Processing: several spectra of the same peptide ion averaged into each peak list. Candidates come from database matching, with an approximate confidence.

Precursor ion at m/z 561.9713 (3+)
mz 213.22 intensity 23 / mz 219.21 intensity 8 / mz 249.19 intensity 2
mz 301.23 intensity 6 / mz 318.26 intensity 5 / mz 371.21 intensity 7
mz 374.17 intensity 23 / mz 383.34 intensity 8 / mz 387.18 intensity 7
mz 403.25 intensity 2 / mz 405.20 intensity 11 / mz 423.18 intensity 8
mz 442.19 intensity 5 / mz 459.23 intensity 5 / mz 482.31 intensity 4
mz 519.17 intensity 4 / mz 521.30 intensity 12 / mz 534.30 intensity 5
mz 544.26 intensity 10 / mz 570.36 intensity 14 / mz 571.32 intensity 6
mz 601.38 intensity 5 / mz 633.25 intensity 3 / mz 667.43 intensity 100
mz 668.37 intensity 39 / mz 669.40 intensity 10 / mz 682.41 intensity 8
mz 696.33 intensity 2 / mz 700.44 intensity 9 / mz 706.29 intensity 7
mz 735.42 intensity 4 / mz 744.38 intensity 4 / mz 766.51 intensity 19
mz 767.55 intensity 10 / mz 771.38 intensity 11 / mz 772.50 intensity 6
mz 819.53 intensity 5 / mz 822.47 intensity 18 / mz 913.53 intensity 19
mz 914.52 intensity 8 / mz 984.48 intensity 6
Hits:
#1 LVVATDTAFVPFEFK, 0.99
Modified residues: none | Chemical formula: C82H122N16O22 | Theoretical neutral mass: 1682.8920 Da | Source protein: Glutamine-binding periplasmic protein (glnH, P0AEQ3)
Ions assigned: 213.22 (b2), 383.34 (b4), 405.20 (y3-H2O), 423.18 (y3), 534.30 (y9-H2O 2+), 570.36 (y4), 571.32 (y4 13C), 667.43 (y5), 668.37 (y5 13C), 682.41 (b7-H2O), 700.44 (b7), 766.51 (y6), 767.55 (y6 13C), 771.38 (b8), 772.50 (b8 13C), 913.53 (y7), 914.52 (y7 13C), 984.48 (y8)

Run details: The origin of the sample is Escherichia coli. These are HCD spectra. Fragment m/z values are accurate only to about 0.5.